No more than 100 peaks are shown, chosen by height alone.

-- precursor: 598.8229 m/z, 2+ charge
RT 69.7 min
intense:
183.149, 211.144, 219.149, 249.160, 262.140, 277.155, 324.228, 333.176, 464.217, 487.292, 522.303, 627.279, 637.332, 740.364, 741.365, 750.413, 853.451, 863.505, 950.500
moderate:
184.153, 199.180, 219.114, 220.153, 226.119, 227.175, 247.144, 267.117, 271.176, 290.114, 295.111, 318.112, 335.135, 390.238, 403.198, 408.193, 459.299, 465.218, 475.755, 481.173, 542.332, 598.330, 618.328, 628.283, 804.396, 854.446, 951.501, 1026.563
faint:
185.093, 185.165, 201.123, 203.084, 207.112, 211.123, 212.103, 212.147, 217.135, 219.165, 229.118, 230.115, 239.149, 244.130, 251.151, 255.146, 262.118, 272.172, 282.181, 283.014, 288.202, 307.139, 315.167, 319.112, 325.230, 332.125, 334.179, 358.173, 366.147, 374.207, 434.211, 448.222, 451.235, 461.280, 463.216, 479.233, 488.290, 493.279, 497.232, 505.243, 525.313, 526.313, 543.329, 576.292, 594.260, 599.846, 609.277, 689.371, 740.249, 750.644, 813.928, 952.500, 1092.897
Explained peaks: 219.149 a2; 220.153 a2 M+1; 244.130 y2-H2O; 247.144 b2; 262.140 y2; 315.167 y3-H2O; 318.112 int(MAD); 319.112 int(MAD) M+1; 324.228 int(PLL); 325.230 int(PLL) M+1; 333.176 y3; 334.179 y3 M+1; 366.147 int(YMA); 390.238 int(LLY); 408.193 int(LYM); 464.217 y4; 465.218 y4 M+1; 475.755 y8++; 479.233 int(LYMA); 481.173 int(YMAD); 487.292 int(PLLY); 488.290 int(PLLY) M+1; 618.328 int(PLLYM); 627.279 y5; 628.283 y5 M+1; 689.371 int(PLLYMA); 740.364 y6; 741.365 y6 M+1; 853.451 y7; 950.500 y8; 951.501 y8 M+1; 952.500 y8 M+2
Call: VFPLLYMADK [confident, 99%]
PTMs: none | Chemical formula: C58H89N11O14S | Bonds covered: 7 of 9 | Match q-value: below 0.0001 | Protein's organism: Leishmania mexicana | Observed mass: 1195.631 Da

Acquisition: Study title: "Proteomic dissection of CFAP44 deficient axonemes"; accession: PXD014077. This one is from Leishmania mexicana MHOM/GT/2001/U1103. Digestion protease: trypsin. Instrument used: Q Exactive. Fragmentation used: HCD.